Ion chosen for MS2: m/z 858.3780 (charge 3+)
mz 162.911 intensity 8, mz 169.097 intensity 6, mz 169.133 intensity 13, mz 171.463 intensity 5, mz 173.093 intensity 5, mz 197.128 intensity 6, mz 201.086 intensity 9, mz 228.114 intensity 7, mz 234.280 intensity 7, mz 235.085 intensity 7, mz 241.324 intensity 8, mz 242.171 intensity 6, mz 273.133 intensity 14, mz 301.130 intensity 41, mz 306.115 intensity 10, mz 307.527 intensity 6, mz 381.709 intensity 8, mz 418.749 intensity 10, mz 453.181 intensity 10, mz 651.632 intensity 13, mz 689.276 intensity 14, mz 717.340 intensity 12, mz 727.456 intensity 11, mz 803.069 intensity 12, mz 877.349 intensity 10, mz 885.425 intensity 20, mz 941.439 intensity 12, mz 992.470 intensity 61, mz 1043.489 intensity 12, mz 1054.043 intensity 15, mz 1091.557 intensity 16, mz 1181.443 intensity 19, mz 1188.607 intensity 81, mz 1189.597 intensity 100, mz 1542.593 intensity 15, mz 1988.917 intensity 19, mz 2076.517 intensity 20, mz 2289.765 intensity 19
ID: HYSMSTTSC[Carbamidomethyl]GC[Carbamidomethyl]LPVSGSYHGEKK (0.60)
Neutral mass: 2572.112 Da
What each peak is: 273.133 [a2] | 301.130 [b2] | 689.276 [b6-H2O] | 877.349 [b8-H2O] | 992.470 [y9] | 1091.557 [y10] | 1188.607 [y11]

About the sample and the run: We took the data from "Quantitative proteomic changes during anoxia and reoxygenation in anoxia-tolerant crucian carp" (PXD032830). Tissue lysis, acetone precipitation, reduction and alkylation, trypsin digestion, ZipTip C18 cleanup; nano-LC on a 50 cm PepMap C18 column with a Q Exactive, data-dependent top-10 HCD, label-free quantification. Sample details: organism: Carassius carassius. Protein digestion was performed with trypsin. Note that the instrument was Q Exactive.